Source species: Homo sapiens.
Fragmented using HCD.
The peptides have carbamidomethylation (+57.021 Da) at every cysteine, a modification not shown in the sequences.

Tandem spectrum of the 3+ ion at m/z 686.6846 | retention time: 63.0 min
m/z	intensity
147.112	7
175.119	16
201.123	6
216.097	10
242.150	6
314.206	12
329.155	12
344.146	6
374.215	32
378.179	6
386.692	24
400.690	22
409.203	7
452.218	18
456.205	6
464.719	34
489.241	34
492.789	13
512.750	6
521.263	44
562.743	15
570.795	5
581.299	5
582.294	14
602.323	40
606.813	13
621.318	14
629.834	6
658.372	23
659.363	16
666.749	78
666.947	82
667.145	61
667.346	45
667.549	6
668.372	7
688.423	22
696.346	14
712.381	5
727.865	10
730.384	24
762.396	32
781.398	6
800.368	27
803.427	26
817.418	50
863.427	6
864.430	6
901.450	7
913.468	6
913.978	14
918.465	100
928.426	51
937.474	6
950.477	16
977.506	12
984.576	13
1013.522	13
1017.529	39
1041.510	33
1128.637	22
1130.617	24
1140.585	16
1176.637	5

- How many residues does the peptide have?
  18 residues.

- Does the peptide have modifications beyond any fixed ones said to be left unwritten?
  Yep: oxidation on M5.

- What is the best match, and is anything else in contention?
  DGRPM(ox)NIQLVTSQIDAQR (confidence 99%)

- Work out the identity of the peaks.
  - 175.119: y1
- 201.123: int(VT)
- 216.097: int(SQ)
- 242.150: int(IQ)
- 314.206: int(LVT)
- 329.155: b3
- 344.146: b6++
- 374.215: y3
- 400.690: b7++
- 456.205: b8-NH3++
- 464.719: b8++
- 489.241: y4
- 512.750: b9-NH3++
- 521.263: b9++
- 570.795: b10++
- 602.323: y5
- 621.318: b11++
- 629.834: y11++
- 712.381: y6-H2O
- 730.384: y6
- 800.368: b7
- 817.418: y7
- 864.430: b8-CH4SO
- 901.450: y8-NH3
- 918.465: y8
- 928.426: b8
- 1013.522: a9
- 1017.529: y9
- 1041.510: b9
- 1130.617: y10
- 1140.585: b10